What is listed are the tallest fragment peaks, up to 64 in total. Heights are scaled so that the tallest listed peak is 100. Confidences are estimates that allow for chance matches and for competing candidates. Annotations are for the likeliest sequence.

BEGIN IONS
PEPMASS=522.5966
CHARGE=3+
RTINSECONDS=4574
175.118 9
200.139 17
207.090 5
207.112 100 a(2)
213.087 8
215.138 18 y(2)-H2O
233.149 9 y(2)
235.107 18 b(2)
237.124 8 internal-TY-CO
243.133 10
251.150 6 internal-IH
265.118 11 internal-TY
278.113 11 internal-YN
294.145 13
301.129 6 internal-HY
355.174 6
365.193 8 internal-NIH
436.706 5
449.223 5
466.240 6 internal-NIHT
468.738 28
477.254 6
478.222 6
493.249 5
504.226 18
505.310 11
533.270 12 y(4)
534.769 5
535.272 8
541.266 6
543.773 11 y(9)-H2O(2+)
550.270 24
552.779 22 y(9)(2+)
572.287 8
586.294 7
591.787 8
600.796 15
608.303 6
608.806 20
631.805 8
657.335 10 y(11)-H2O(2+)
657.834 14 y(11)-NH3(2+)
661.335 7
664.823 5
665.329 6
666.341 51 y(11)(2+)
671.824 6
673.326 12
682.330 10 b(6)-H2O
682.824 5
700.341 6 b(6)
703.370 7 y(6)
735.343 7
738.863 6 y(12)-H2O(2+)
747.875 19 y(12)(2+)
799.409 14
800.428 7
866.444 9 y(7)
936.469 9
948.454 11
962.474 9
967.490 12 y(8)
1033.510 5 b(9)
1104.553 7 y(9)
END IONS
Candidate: AYNIHTYAVHYTL [99%]
Molecular formula: C74H104N18O20
Monoisotopic mass: 1564.7674 Da
Precursor mass error: +0.3 ppm
Share of listed intensity explained: 53%
Cleavages seen: 8 of 12
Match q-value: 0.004
Termini: one end was not made by the enzyme

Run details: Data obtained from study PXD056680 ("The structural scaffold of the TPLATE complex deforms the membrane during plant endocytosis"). Sampled organism(s): Arabidopsis thaliana. Enzyme used for proteolysis: trypsin.